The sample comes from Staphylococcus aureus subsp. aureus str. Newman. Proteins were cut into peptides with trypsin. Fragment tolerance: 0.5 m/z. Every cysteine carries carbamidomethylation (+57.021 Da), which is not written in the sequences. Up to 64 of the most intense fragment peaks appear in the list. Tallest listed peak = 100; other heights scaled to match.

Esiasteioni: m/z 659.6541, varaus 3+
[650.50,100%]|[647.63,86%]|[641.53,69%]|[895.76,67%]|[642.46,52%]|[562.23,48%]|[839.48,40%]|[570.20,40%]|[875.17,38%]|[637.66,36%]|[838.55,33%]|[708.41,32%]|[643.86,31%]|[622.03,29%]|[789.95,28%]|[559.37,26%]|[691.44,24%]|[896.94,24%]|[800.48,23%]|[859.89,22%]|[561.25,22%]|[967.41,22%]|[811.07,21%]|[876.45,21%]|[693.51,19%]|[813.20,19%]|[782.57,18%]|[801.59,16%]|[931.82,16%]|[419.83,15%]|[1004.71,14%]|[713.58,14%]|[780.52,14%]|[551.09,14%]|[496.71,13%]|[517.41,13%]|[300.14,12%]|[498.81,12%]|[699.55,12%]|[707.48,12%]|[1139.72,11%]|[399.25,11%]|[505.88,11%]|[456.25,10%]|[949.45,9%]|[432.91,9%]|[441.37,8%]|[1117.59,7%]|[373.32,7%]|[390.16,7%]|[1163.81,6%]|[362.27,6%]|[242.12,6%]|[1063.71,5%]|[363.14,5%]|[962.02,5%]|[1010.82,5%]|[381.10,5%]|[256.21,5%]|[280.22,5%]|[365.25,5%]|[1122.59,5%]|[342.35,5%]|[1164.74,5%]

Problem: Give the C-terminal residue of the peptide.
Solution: Arginine, i.e. R.

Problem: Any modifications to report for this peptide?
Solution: Yes. To report: a heavy SILAC label on R1 and a heavy SILAC label on R16.

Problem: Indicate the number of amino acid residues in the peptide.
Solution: It contains 16 residues.

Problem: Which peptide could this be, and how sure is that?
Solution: R(+10)ILNGESTEEFEYVDR(+10) (confidence 0.99)

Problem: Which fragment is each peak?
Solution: b2 = 280.22; y2 = 300.14; a3 = 365.25; y3 = 399.25; y6++ = 419.83; b8++ = 441.37; b9++ = 505.88; y4 = 562.23; b10++ = 570.20; b11++ = 643.86; y5 = 691.44; b6 = 693.51; b12-H2O++ = 699.55; y11++ = 707.48; b12++ = 708.41; b7 = 780.52; b13++ = 789.95; y6 = 838.55; b14++ = 839.48; y7-H2O = 949.45; y7 = 967.41; b9 = 1010.82; b10-NH3 = 1122.59; b10 = 1139.72

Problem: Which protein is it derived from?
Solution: Type II NADH:quinone oxidoreductase (SAV0941, Q99VE0), residues 335 to 350.

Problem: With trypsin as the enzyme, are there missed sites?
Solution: No missed sites.

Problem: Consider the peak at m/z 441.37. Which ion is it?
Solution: The ion observed at m/z 441.37 is b8++. It represents the first 8 residues (RILNGEST), charge 2+.

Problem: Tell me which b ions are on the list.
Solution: b2, b6, b7, b8, b9, b10, b11, b12, b13 and b14.